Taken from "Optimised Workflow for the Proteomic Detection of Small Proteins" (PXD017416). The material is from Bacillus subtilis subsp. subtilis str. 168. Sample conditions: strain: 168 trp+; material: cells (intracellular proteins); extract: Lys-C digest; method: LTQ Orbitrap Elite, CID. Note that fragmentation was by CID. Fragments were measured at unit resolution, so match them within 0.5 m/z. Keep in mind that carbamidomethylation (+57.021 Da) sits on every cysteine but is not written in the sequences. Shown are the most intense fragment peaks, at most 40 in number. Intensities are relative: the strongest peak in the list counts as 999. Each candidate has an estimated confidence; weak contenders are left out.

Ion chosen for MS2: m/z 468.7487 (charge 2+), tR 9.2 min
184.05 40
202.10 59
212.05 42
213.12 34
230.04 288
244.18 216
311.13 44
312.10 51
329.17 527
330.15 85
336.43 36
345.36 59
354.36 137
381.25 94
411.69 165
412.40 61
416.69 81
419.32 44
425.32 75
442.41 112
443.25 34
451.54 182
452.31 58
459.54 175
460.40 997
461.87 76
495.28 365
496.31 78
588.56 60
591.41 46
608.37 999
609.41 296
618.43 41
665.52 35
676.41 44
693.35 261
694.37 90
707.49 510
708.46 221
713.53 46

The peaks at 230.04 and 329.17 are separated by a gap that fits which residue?
Observed 99.13, residue mass 99.07, matched to valine (V).

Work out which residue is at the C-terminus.
The residue is lysine (K).

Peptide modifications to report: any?
No, none to report.

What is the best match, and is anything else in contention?
#1 NDVLNHPK (0.99)

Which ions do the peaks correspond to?
| m/z | ion |
|---|---|
| 202.10 | a2 |
| 212.05 | b2-18 |
| 230.04 | b2 |
| 244.18 | y2 |
| 311.13 | b3-18 |
| 312.10 | b3-17 |
| 329.17 | b3 |
| 354.36 | y6^2 |
| 381.25 | y3 |
| 411.69 | y7^2 |
| 425.32 | b4-17 |
| 495.28 | y4 |
| 496.31 | y4 M+1 |
| 591.41 | y5-17 |
| 608.37 | y5 |
| 609.41 | y5 M+1 |
| 676.41 | b6-17 |
| 693.35 | b6 |
| 694.37 | b6 M+1 |
| 707.49 | y6 |
| 708.46 | y6 M+1 |